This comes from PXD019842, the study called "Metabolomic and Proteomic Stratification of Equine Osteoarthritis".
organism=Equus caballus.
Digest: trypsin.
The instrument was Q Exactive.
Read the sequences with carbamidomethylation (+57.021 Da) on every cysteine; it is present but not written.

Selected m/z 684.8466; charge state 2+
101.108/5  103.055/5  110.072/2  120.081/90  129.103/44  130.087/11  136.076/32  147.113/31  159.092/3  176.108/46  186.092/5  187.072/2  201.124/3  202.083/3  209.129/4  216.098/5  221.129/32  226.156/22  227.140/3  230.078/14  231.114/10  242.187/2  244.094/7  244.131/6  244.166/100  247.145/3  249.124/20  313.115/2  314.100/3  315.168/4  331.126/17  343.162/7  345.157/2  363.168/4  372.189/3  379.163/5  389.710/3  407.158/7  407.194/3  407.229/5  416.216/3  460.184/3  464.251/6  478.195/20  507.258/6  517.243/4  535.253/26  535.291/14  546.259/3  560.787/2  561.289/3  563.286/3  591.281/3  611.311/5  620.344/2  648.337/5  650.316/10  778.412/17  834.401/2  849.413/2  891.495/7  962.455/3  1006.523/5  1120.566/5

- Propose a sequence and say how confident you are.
  FTNDIKDAGYPK (confidence 0.99)

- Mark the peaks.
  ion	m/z
y(2)	244.166
Imm-F	120.081
y(1)-H2O	129.103
a(2)	221.129
Imm-Y	136.076
y(1)	147.113
y(2)-H2O	226.156
b(4)	478.195
b(2)	249.124
internal-TND	331.126
y(7)	778.412
y(5)	535.291
internal-ND	230.078
y(1)-NH3	130.087
y(6)	650.316
b(2)-H2O	231.114
internal-DAGY	407.158
y(8)	891.495
internal-DAG	244.094
internal-NDI	343.162
y(4)	464.251
internal-KD	244.131
y(9)	1006.523
Imm-K	101.108
y(3)	407.229
y(10)	1120.566
y(11)^2	611.311
internal-TN	216.098
b(3)	363.168
internal-KDA	315.168
y(2)-NH3	227.140
a(5)	563.286
b(9)	962.455
y(7)^2	389.710
b(4)-H2O	460.184
internal-KDAG	372.189
internal-ND-CO	202.083
b(5)	591.281
internal-DA	187.072
b(7)	834.401
internal-TND-H2O	313.115
b(3)-H2O	345.157
internal-IK	242.187
y(10)^2	560.787

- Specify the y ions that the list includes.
  y1, y2, y3, y4, y5, y6, y7, y8, y9, y10 and y11.

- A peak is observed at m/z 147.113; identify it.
  m/z 147.113 is y(1): the last residue (K), charge 1+.

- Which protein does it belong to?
  SMB domain-containing protein (F6VTD3), residues 185 to 196.

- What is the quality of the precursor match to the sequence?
  The m/z calculates to 684.8433, so the error is +4.8 ppm.